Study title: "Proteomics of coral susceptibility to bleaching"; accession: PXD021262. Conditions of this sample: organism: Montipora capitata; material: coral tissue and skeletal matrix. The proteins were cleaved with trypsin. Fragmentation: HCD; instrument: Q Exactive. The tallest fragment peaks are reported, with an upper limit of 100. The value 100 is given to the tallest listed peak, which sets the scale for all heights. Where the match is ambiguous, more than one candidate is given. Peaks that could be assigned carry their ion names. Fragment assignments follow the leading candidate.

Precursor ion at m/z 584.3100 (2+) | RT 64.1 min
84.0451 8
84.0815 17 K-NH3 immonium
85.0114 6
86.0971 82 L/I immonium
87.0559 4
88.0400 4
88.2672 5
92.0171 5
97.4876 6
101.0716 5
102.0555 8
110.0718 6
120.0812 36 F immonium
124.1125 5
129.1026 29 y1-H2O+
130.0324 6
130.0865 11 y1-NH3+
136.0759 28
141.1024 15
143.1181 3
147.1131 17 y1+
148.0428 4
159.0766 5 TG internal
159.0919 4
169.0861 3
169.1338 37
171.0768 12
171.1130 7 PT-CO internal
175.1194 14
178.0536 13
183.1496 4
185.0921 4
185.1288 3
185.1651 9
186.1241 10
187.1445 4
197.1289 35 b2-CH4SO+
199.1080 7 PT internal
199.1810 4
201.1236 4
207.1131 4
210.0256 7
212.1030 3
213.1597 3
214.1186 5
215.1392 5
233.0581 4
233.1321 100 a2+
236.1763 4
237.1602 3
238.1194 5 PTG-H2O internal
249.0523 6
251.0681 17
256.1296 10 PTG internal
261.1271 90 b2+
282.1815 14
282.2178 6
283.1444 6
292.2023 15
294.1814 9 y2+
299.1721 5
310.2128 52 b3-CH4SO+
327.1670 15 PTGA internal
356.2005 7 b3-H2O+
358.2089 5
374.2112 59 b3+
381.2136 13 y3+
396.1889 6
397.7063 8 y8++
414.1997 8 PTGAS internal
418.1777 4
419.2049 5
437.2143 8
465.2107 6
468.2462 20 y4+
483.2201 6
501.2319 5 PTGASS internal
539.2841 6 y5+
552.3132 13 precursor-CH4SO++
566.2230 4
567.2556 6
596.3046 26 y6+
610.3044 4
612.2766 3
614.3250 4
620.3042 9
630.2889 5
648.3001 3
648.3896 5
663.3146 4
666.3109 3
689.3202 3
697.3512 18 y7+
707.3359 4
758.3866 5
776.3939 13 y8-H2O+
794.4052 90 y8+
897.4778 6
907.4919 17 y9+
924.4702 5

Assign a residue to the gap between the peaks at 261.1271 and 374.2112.
Gap 113.0841: leucine or isoleucine (L/I), residue mass 113.0841.

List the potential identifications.
* M[+15.9949]LLPTGASSFK: highly likely
* M[+15.9949]ILPTGASSFK: less likely

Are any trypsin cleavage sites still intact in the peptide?
Missed sites: 0.

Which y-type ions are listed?
y1, y2, y3, y4, y5, y6, y7, y8 and y9.

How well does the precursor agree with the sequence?
We calculate m/z 584.3075, so the error is +4.2 ppm.

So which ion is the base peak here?
The peak at m/z 233.1321 belongs to a2+, i.e. the first 2 residues (ML), charge 1+, minus CO.